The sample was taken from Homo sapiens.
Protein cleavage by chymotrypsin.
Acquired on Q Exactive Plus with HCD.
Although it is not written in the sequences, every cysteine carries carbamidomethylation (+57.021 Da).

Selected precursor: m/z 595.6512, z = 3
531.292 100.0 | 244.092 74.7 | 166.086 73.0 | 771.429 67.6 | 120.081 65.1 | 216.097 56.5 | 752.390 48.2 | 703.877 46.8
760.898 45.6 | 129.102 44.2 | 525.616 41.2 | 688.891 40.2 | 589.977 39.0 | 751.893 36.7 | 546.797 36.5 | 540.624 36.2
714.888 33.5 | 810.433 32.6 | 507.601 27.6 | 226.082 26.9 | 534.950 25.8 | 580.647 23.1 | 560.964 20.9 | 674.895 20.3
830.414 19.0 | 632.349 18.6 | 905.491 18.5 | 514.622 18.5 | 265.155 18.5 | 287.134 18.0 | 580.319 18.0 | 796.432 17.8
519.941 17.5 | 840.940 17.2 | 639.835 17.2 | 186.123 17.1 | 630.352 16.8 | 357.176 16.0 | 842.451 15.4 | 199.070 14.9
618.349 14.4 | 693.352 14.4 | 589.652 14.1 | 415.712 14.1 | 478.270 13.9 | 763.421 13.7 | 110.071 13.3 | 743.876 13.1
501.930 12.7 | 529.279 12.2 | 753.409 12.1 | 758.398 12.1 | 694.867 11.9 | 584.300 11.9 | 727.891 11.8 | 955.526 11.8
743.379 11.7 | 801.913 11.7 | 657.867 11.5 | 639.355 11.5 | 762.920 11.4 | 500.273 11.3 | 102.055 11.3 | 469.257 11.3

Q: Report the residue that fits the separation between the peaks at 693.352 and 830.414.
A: The gap is 137.062, which matches histidine (H), residue mass 137.059.

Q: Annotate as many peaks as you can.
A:
imm(E): 102.06
imm(H): 110.07
imm(F): 120.08
y1+: 166.09
a2+: 216.10
b2-H2O+: 226.08
b2+: 244.09
y2+: 265.16
b3+: 357.18
y7++: 415.71
b8++: 478.27
y13+++: 514.62
b9++: 546.80
precursor-H2O+++: 589.65
precursor-NH3+++: 589.98
b11++: 639.84
y11++: 657.87
y6+: 693.35
b12-H2O++: 694.87
b12++: 703.88
y12++: 714.89
b13-H2O++: 751.89
b13-NH3++: 752.39
b13++: 760.90
y13-NH3++: 762.92
y13-NH3++ isotope: 763.42
y13++: 771.43
b14-NH3++: 801.91
b14++: 810.43
y7+: 830.41
b7+: 842.45
b8+: 955.53

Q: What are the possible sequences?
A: NEINSRKIHGEKNVF
Reliability: very high, 99%